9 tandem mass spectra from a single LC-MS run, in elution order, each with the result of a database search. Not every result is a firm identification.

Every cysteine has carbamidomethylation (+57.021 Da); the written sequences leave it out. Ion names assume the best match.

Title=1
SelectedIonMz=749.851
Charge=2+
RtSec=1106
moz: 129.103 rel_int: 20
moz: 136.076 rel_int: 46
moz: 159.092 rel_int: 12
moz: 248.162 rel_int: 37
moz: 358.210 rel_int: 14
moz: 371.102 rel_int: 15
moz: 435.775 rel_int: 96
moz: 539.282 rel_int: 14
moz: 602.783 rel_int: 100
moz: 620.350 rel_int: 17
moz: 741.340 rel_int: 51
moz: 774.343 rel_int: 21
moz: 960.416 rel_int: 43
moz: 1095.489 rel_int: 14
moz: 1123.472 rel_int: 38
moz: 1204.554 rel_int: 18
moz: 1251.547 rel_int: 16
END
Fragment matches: nothing assigned
Leading candidate: no confident match

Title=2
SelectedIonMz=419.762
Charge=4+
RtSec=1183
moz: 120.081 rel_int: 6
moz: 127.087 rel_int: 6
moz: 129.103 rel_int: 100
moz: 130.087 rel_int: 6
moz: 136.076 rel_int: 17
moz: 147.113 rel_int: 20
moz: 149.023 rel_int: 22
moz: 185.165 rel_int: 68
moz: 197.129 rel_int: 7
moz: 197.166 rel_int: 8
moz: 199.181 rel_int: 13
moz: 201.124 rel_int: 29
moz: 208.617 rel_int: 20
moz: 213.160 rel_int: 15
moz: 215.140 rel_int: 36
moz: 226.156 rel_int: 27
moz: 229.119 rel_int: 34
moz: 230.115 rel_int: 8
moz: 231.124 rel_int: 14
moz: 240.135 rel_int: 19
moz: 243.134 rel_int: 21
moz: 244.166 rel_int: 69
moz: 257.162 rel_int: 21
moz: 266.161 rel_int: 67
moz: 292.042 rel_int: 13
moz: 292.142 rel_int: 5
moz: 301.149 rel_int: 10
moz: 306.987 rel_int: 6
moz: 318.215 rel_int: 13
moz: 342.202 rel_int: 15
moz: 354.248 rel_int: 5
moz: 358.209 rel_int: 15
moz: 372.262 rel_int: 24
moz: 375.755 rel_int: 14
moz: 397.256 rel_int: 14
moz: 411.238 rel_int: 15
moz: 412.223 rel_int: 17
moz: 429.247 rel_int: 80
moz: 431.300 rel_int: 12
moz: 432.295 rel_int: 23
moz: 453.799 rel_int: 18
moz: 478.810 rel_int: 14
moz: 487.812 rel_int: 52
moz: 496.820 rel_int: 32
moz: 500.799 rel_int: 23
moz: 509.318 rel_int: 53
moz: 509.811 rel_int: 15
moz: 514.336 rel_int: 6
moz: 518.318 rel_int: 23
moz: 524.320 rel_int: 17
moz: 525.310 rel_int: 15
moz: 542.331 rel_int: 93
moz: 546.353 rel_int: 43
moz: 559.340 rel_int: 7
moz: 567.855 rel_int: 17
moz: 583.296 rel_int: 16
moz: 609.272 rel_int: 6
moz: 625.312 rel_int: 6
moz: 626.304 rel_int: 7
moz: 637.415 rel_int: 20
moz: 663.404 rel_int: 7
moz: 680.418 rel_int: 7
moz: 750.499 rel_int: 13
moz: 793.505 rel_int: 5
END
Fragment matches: 147.113 y1, 244.166 y2, 372.262 y3, 509.318 y4, 680.418 y5, 793.505 y6, 397.256 y6(2+), 453.799 y7(2+), 518.318 y8(2+), 567.855 y9(2+), 257.162 b2, 358.209 b3, 429.247 b4, 542.331 b5, 129.103 y1-H2O, 130.087 y1-NH3, 226.156 y2-H2O, 354.248 y3-H2O, 509.811 y8-NH3(2+), 559.340 y9-NH3(2+), 240.135 b2-NH3, 120.081 b2-H2O(2+), 411.238 b4-H2O, 412.223 b4-NH3, 524.320 b5-H2O, 514.336 a5, 185.165 int(LV-CO), 201.124 int(VE-CO), 213.160 int(LV), 215.140 int(EL-CO), 229.119 int(VE), 230.115 int(QT), 243.134 int(EL), 266.161 int(HK), 301.149 int(QTA), 342.202 int(LVE)
Leading candidate: KQTALVELLK(carb)HKPK - favoured

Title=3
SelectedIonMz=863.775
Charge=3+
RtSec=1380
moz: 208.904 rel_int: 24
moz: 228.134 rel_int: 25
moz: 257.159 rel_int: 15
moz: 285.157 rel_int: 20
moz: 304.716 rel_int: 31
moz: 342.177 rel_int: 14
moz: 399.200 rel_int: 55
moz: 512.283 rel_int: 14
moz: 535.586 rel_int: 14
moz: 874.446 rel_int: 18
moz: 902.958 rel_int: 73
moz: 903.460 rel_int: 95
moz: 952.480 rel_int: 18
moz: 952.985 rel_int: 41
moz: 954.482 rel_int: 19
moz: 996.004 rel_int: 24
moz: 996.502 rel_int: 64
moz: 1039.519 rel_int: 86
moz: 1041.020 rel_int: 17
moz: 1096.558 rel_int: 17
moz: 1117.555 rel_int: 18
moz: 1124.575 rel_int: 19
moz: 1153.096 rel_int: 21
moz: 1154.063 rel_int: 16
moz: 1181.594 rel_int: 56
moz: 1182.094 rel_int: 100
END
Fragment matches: 954.482 y9, 1117.555 y10, 874.446 y17(2+), 902.958 y18(2+), 952.480 y19(2+), 996.004 y20(2+), 1039.519 y21(2+), 1124.575 y23(2+), 1153.096 y24(2+), 1181.594 y25(2+), 228.134 b2, 285.157 b3, 342.177 b4, 399.200 b5, 512.283 b6, 257.159 a3, 903.460 y18(2+)+i, 1182.094 y25(2+)+i
Leading candidate: (carb)-AIGGGLSSVGGGSSTIKYTTTSSSSRK - uncertain

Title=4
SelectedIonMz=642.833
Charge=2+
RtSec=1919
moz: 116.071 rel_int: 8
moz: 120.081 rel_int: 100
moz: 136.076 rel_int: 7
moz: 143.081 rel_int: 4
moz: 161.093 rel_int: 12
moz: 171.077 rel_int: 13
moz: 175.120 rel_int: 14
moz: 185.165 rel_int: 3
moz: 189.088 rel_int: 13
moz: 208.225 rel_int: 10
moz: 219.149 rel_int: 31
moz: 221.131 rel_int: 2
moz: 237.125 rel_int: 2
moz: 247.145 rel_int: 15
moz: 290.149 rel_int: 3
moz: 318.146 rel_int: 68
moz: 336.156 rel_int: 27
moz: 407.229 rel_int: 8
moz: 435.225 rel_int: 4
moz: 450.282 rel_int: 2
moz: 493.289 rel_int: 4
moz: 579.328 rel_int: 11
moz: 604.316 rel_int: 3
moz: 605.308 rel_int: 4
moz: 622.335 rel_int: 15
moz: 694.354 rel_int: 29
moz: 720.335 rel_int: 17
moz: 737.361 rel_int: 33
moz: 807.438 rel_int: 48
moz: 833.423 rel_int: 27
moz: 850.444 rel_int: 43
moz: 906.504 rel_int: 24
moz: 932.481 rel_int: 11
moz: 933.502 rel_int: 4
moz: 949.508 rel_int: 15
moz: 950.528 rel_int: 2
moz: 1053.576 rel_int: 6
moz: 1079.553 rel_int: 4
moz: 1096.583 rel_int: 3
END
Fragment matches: 175.120 y1, 493.289 y3, 622.335 y4, 737.361 y5, 850.444 y6, 949.508 y7, 1096.583 y8, 189.088 b2, 336.156 b3, 435.225 b4, 605.308 y4-NH3, 720.335 y5-NH3, 833.423 y6-NH3, 932.481 y7-NH3, 1079.553 y8-NH3, 171.077 b2-H2O, 318.146 b3-H2O, 161.093 a2, 407.229 a4, 219.149 int(FV-CO), 247.145 int(FV), 120.081 immonium F
Leading candidate: STFVLDEFK(carb)R - probable
Calculated mass: 1283.6510 Da | Intensity explained: 74% | Organism: Homo sapiens

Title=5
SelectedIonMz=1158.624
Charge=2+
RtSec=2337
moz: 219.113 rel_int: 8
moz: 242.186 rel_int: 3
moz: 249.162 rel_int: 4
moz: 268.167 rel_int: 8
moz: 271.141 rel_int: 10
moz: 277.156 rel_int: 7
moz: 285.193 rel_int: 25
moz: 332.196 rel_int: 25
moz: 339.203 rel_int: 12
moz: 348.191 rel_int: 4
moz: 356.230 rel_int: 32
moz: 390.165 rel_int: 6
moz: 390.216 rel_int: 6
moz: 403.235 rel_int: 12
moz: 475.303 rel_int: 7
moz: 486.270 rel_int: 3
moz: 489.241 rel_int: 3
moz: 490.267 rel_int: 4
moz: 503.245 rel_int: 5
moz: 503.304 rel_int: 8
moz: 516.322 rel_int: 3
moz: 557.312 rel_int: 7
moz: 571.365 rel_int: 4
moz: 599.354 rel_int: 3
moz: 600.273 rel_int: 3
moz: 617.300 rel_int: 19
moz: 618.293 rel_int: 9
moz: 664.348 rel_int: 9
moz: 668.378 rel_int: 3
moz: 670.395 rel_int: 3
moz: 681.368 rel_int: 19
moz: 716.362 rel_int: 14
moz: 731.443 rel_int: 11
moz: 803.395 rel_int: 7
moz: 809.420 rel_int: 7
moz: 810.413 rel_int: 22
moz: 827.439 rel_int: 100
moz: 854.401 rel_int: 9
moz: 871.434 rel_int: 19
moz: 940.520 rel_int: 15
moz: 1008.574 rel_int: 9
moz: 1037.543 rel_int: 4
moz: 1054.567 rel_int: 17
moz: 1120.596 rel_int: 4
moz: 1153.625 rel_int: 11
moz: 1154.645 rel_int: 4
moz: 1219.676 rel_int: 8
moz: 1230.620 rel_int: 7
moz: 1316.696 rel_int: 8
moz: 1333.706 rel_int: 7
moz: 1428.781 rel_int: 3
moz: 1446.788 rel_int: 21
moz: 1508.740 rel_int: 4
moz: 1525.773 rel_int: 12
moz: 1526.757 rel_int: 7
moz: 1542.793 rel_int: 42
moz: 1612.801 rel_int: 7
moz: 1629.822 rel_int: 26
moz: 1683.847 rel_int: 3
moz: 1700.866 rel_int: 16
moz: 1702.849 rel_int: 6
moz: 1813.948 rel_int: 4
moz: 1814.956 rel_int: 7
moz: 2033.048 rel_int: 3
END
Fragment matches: 332.196 y3, 617.300 y6, 827.439 y8, 940.520 y9, 1054.567 y10, 1153.625 y11, 1316.696 y12, 1542.793 y14, 1629.822 y15, 1700.866 y16, 1813.948 y17, 285.193 b2, 356.230 b3, 503.304 b4, 600.273 y6-NH3, 810.413 y8-NH3, 1037.543 y10-NH3, 1525.773 y14-NH3, 1612.801 y15-NH3, 1683.847 y16-NH3, 268.167 b2-NH3, 339.203 b3-NH3, 486.270 b4-NH3, 599.354 b5-NH3, 670.395 b6-NH3, 475.303 a4, 219.113 int(AF), 390.165 int(PEY), 390.216 int(K(carb)AF), 403.235 int(AFLA), 490.267 int(YVNL), 716.362 int(PEYVNL), 1814.956 y17+i
Leading candidate: LK(carb)AFLASPEYVNLPINGNGKQ - probable
Calculated mass: 2315.2274 Da | Intensity explained: 69% | Organism: Homo sapiens

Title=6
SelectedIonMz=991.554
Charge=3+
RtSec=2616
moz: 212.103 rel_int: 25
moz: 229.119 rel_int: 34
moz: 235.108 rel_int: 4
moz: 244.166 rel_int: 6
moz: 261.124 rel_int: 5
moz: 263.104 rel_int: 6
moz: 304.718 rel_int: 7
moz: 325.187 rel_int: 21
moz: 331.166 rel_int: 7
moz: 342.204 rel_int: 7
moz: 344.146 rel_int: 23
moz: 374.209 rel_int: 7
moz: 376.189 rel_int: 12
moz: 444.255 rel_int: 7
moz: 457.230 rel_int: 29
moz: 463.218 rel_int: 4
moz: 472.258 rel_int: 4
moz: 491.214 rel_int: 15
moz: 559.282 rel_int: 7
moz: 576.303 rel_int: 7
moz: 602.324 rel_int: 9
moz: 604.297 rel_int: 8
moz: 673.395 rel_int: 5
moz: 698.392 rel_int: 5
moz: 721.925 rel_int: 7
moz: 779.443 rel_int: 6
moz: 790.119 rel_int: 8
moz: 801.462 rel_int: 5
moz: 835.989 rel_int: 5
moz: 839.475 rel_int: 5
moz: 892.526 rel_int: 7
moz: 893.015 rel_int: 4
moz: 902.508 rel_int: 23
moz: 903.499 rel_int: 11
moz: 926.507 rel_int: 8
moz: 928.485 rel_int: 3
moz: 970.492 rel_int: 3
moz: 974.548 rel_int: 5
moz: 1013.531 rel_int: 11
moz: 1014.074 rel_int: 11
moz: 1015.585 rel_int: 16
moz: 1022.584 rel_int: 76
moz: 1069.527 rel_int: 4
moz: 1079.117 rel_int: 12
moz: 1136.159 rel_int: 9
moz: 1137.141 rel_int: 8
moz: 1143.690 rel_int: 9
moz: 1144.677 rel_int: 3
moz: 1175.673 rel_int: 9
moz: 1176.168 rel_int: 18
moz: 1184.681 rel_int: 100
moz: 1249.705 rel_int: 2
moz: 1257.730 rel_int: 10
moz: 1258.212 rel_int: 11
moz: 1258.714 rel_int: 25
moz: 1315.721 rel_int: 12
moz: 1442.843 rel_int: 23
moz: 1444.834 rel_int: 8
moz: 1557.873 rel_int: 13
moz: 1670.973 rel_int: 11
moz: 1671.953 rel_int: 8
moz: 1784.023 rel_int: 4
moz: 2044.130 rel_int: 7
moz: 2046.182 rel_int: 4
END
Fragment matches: 673.395 y6, 801.462 y7, 902.508 y8, 1015.585 y9, 1143.690 y10, 1257.730 y11, 1442.843 y13, 721.925 y13(2+), 1557.873 y14, 779.443 y14(2+), 1670.973 y15, 835.989 y15(2+), 1784.023 y16, 892.526 y16(2+), 2044.130 y18, 1022.584 y18(2+), 1079.117 y19(2+), 1136.159 y20(2+), 1184.681 y21(2+), 1258.212 y22(2+), 1315.721 y23(2+), 229.119 b2, 342.204 b3, 457.230 b4, 604.297 b5, 928.485 b8, 1014.074 y18-NH3(2+), 1175.673 y21-H2O(2+), 1176.168 y21-NH3(2+), 1249.705 y22-NH3(2+), 576.303 a5, 212.103 int(PN), 235.108 int(DF-CO), 261.124 int(PY), 263.104 int(DF), 325.187 int(PNL), 344.146 int(DLD), 374.209 int(LPY), 376.189 int(LDF), 472.258 int(FPNL), 491.214 int(DLDF), 602.324 int(PYLLD), 698.392 int(PNLPYL), 1258.714 y22(2+)+i
Leading candidate: LDLDFPNLPYLLDGKNKITQSNAILR isolated at M+1 - probable
Calculated mass: 2970.6179 Da | Intensity explained: 84% | Organism: Homo sapiens

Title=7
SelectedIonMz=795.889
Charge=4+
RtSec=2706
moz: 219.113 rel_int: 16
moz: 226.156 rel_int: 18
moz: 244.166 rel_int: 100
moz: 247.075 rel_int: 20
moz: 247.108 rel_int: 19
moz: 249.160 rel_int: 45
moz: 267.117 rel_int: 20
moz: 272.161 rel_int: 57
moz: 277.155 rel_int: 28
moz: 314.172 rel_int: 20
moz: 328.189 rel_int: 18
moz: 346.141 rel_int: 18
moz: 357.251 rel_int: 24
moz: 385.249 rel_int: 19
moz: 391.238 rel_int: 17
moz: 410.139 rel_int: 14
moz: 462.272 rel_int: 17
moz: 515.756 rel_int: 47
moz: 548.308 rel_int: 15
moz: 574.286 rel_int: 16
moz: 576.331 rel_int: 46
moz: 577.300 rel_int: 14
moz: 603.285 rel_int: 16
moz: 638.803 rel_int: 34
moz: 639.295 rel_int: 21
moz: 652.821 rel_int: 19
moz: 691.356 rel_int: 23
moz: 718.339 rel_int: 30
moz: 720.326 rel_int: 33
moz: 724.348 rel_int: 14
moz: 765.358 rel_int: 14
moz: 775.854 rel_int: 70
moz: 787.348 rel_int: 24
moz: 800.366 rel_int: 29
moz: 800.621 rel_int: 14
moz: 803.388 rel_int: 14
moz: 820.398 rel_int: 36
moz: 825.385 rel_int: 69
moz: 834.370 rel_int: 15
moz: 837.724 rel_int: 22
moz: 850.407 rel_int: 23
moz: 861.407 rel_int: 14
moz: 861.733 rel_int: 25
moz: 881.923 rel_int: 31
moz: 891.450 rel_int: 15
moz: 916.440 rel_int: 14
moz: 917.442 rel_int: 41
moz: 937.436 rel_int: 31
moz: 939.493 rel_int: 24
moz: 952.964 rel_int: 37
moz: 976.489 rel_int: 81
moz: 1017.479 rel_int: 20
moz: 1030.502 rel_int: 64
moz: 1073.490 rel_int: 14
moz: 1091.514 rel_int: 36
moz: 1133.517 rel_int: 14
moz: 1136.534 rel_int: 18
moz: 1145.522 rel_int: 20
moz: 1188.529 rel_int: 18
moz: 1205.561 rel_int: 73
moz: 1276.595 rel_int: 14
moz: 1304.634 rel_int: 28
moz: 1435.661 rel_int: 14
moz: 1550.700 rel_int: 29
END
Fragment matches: 576.331 y4, 691.356 y5, 820.398 y6, 976.489 y8, 1091.514 y9, 1205.561 y10, 603.285 y10(2+), 1304.634 y11, 652.821 y11(2+), 1435.661 y12, 718.339 y12(2+), 1550.700 y13, 775.854 y13(2+), 825.385 y14(2+), 881.923 y15(2+), 917.442 y16(2+), 952.964 y17(2+), 1017.479 y18(2+), 1145.522 y20(2+), 272.161 b3, 385.249 b4, 548.308 b5, 891.450 b8, 574.286 b10(2+), 1276.595 b11, 638.803 b11(2+), 803.388 y6-NH3, 1073.490 y9-H2O, 1188.529 y10-NH3, 1136.534 y20-H2O(2+), 244.166 a3, 357.251 a4, 247.075 int(DM), 249.160 int(LY-CO), 277.155 int(LY), 328.189 int(LVD), 346.141 int(VDM)
Leading candidate: TLGLYGK(carb)DQQEAALVDMVNDGVEDLRCK - probable
Calculated mass: 3179.5227 Da | Intensity explained: 67% | Organism: Homo sapiens

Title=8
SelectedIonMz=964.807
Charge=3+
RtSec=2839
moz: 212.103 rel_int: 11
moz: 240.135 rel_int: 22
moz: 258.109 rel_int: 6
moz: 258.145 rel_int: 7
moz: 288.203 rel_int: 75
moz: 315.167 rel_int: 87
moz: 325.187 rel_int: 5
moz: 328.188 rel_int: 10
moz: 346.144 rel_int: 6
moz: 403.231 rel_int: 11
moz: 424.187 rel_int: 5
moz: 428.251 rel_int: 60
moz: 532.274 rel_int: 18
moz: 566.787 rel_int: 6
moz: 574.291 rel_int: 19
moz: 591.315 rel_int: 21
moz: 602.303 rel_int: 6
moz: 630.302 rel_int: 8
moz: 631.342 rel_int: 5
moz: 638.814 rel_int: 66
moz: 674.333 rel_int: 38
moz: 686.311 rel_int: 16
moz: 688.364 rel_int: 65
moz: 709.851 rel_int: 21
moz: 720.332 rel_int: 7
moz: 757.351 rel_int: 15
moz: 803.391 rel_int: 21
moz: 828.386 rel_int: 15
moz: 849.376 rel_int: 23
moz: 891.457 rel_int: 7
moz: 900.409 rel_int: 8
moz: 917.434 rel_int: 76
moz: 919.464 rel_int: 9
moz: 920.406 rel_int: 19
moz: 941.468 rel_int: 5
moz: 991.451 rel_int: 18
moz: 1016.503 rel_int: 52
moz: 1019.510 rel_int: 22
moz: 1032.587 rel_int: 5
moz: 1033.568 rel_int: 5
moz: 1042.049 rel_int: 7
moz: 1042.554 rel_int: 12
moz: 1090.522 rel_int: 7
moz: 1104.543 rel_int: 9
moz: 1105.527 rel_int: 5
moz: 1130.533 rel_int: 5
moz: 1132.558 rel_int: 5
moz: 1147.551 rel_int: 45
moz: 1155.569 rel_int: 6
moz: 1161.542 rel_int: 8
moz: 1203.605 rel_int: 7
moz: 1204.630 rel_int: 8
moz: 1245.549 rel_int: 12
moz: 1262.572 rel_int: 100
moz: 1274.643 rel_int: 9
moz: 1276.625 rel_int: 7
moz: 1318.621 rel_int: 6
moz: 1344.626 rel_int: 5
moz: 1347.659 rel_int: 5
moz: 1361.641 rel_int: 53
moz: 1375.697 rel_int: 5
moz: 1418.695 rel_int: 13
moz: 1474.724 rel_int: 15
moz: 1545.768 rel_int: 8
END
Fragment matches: 288.203 y2, 403.231 y3, 532.274 y4, 631.342 y5, 688.364 y6, 803.391 y7, 917.434 y8, 1016.503 y9, 1147.551 y10, 1262.572 y11, 1361.641 y12, 1474.724 y13, 1545.768 y14, 258.145 b2, 315.167 b3, 428.251 b4, 591.315 b5, 891.457 b8, 1019.510 b9, 574.291 b10(2+), 1276.625 b11, 638.814 b11(2+), 1347.659 b12, 674.333 b12(2+), 1418.695 b13, 709.851 b13(2+), 900.409 y8-NH3, 1245.549 y11-NH3, 240.135 b2-H2O, 630.302 b11-NH3(2+), 258.109 int(QE), 328.188 int(LVD), 346.144 int(VDM)
Leading candidate: (carb)-TLGLYGKDQQEAALVDMVNDGVEDLR - probable
Calculated mass: 2891.3971 Da | Intensity explained: 78% | Organism: Homo sapiens

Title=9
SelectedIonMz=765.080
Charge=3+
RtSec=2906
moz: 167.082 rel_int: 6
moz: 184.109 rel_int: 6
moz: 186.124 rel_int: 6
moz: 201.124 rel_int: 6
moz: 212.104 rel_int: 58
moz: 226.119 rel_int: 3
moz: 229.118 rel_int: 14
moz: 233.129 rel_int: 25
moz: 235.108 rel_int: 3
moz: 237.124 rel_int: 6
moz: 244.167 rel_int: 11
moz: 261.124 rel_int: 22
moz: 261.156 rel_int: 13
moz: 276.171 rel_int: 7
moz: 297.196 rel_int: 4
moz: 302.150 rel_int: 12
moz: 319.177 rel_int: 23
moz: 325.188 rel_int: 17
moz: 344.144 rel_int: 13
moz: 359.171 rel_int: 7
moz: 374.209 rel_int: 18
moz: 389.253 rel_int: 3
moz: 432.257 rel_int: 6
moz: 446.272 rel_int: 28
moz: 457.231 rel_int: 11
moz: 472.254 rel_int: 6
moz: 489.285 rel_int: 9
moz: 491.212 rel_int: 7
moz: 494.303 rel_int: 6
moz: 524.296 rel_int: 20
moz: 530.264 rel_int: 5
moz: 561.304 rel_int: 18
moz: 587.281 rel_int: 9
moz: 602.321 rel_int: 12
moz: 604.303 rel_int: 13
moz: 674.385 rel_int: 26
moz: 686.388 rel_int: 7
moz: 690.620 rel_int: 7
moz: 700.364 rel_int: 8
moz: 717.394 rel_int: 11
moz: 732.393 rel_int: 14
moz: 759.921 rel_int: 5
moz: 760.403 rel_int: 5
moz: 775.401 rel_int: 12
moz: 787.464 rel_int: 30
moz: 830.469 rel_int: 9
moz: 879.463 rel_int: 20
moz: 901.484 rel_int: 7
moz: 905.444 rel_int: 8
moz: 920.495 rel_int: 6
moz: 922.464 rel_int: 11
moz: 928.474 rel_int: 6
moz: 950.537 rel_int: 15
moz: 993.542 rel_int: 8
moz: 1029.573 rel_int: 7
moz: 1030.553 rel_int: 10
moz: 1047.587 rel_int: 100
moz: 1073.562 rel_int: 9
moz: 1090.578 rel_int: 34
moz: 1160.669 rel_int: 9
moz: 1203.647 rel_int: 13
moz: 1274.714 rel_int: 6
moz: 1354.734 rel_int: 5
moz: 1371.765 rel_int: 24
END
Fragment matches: 261.156 y2, 389.253 y3, 446.272 y4, 561.304 y5, 674.385 y6, 787.464 y7, 950.537 y8, 1047.587 y9, 524.296 y9(2+), 1160.669 y10, 1274.714 y11, 1371.765 y12, 686.388 y12(2+), 759.921 y13(2+), 319.177 b2, 432.257 b3, 775.401 b6, 922.464 b7, 1029.573 y9-H2O, 1030.553 y9-NH3, 1354.734 y12-NH3, 302.150 b2-NH3, 530.264 b4-NH3, 905.444 b7-NH3, 184.109 int(PN-CO), 186.124 int(GK), 201.124 int(LD-CO), 212.104 int(PN), 229.118 int(LD), 233.129 int(PY-CO), 261.124 int(PY), 325.188 int(PNL), 344.144 int(DLD), 359.171 int(FPN), 374.209 int(LPY), 457.231 int(LDLD), 472.254 int(FPNL), 491.212 int(DLDF), 602.321 int(PYLLD)
Leading candidate: (carb)-FKLDLDFPNLPYLLDGKNK - favoured; or FK(carb)LDLDFPNLPYLLDGKNK - outside chance
Organism: Homo sapiens

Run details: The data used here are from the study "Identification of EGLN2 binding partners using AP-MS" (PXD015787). Organism of origin: Homo sapiens. GST pull-down from cell lysates; proteins reduced, alkylated and trypsin-digested overnight; peptides desalted and analysed by nanoLC-MS/MS on Easy nLC 1000 coupled to Q Exactive HF. The proteins were cleaved with trypsin. Fragmentation technique: HCD.